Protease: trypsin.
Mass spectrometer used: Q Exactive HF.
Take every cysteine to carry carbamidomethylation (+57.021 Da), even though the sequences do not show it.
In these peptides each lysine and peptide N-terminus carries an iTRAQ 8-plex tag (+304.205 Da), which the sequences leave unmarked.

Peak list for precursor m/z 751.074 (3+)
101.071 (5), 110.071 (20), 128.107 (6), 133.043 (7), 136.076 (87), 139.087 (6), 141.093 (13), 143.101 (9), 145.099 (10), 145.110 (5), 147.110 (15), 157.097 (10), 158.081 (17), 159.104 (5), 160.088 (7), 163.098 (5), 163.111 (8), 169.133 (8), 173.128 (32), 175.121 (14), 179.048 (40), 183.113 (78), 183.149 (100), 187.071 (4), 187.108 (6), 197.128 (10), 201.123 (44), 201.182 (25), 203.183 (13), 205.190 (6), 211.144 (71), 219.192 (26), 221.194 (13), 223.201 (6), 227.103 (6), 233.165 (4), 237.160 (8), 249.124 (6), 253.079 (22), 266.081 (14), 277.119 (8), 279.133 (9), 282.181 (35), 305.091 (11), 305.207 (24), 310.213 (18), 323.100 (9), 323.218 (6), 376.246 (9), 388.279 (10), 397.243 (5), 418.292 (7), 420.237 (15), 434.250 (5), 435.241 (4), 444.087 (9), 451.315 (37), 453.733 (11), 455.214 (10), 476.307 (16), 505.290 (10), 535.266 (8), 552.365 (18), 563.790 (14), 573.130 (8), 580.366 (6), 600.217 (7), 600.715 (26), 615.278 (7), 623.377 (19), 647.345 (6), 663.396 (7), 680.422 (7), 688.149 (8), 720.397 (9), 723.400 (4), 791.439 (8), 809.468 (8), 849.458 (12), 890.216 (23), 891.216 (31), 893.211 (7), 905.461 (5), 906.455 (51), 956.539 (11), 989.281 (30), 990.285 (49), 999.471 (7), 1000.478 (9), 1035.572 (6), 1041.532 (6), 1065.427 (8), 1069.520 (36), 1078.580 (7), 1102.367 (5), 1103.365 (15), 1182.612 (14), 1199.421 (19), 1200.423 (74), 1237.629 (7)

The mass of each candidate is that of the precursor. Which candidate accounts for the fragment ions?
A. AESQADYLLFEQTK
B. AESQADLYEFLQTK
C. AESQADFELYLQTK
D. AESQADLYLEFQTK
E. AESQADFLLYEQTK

Option A: AESQADYLLFEQTK.

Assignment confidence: confident, 99%
Annotation:
immonium Q 101.071
immonium Y 136.076
b1 376.246
y1 451.315
b2 505.290
y2 552.365
y3-NH3 663.396
y3 680.422
b4 720.397
y4 809.468
b6 906.455
y5 956.539
b7 1069.520
b8 1182.612